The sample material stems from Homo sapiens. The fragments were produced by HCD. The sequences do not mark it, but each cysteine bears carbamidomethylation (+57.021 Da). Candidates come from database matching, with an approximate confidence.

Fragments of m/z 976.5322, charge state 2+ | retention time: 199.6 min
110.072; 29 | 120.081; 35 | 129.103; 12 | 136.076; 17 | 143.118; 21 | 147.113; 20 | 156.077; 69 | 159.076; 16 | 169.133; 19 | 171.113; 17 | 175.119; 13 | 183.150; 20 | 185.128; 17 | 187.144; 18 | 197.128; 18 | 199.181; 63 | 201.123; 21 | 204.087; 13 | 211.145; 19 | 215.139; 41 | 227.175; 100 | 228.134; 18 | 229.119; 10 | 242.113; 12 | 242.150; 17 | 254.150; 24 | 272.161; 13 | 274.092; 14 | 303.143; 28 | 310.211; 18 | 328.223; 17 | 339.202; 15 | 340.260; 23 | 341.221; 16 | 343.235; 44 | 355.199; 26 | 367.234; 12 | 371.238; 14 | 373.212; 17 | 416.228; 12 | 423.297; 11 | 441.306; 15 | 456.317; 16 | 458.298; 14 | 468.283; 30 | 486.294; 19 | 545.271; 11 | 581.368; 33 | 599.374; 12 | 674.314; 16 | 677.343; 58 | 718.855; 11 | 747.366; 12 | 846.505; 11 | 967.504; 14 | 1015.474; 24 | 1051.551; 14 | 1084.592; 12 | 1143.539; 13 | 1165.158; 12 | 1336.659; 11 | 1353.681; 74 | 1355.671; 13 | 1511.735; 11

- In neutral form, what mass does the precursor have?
  A neutral mass of 1951.050 Da follows from (m/z − 1.00728) × 2.

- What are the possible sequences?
  LLLTGTPLQNNLEELFH, 0.99

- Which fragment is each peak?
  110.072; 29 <H immonium> | 120.081; 35 <F immonium> | 129.103; 12 <?> | 136.076; 17 <?> | 143.118; 21 <?> | 147.113; 20 <?> | 156.077; 69 <y1> | 159.076; 16 <internal TG> | 169.133; 19 <?> | 171.113; 17 <?> | 175.119; 13 <?> | 183.150; 20 <internal PL-CO> | 185.128; 17 <?> | 187.144; 18 <internal LT-CO> | 197.128; 18 <internal LT-H2O> | 199.181; 63 <a2> | 201.123; 21 <?> | 204.087; 13 <?> | 211.145; 19 <internal PL> | 215.139; 41 <internal LT> | 227.175; 100 <b2> | 228.134; 18 <internal NL> | 229.119; 10 <?> | 242.113; 12 <?> | 242.150; 17 <internal LQ> | 254.150; 24 <internal LTG-H2O> | 272.161; 13 <internal LTG> | 274.092; 14 <?> | 303.143; 28 <y2> | 310.211; 18 <internal LLT-H2O> | 328.223; 17 <internal LLT> | 339.202; 15 <internal PLQ> | 340.260; 23 <b3> | 341.221; 16 <?> | 343.235; 44 <?> | 355.199; 26 <?> | 367.234; 12 <?> | 371.238; 14 <?> | 373.212; 17 <?> | 416.228; 12 <y3> | 423.297; 11 <b4-H2O> | 441.306; 15 <b4> | 456.317; 16 <?> | 458.298; 14 <?> | 468.283; 30 <?> | 486.294; 19 <?> | 545.271; 11 <y4> | 581.368; 33 <b6-H2O> | 599.374; 12 <b6> | 674.314; 16 <y5> | 677.343; 58 <y11++> | 718.855; 11 <y12-H2O++> | 747.366; 12 <y13-H2O++> | 846.505; 11 <?> | 967.504; 14 <?> | 1015.474; 24 <y8> | 1051.551; 14 <?> | 1084.592; 12 <?> | 1143.539; 13 <y9> | 1165.158; 12 <?> | 1336.659; 11 <y11-NH3> | 1353.681; 74 <y11> | 1355.671; 13 <?> | 1511.735; 11 <y13>

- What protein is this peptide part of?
  Chromodomain-helicase-DNA-binding protein 5 (CHD5, Q8TDI0), residues 872 to 888 (other genes whose proteins hold it: 2).